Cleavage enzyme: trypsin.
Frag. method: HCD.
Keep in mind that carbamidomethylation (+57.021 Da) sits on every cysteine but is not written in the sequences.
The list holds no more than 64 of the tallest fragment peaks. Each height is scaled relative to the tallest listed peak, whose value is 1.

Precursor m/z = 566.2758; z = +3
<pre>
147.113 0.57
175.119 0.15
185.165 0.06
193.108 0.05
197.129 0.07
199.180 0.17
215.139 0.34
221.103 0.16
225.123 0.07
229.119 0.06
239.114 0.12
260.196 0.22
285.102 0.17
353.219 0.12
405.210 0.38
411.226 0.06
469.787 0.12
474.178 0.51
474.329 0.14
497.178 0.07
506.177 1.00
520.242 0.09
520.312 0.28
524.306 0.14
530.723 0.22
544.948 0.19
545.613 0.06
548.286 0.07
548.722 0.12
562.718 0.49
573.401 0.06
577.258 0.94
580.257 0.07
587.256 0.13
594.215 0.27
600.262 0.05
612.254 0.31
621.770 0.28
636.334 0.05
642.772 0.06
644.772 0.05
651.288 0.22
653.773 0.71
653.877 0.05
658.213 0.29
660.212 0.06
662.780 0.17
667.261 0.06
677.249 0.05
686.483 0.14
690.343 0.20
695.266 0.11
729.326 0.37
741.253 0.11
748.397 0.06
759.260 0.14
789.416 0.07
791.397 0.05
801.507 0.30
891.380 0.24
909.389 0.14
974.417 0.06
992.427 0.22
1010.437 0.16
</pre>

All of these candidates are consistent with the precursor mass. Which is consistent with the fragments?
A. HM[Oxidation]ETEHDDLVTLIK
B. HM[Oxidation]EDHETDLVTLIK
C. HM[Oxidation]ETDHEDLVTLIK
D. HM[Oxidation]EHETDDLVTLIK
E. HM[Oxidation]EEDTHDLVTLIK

HM[Oxidation]EEDTHDLVTLIK, labeled E.

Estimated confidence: 0.90
Marked peaks: 147.113 (y1), 260.196 (y2), 474.329 (y4), 573.401 (y5), 686.483 (y6), 801.507 (y7), 469.787 (y8^2), 520.312 (y9^2), 285.102 (b2), 658.213 (b5), 759.260 (b6), 506.177 (b8^2), 562.718 (b9^2), 612.254 (b10^2), 662.780 (b11^2), 221.103 (b2-CH4SO), 594.215 (b5-CH4SO), 695.266 (b6-CH4SO), 741.253 (b6-H2O), 497.178 (b8-H2O^2), 653.773 (b11-H2O^2), 544.948 (p-CH4SO^3), 197.129 (int. TL-H2O), 215.139 (int. TL), 229.119 (int. DL), 239.114 (int. TH)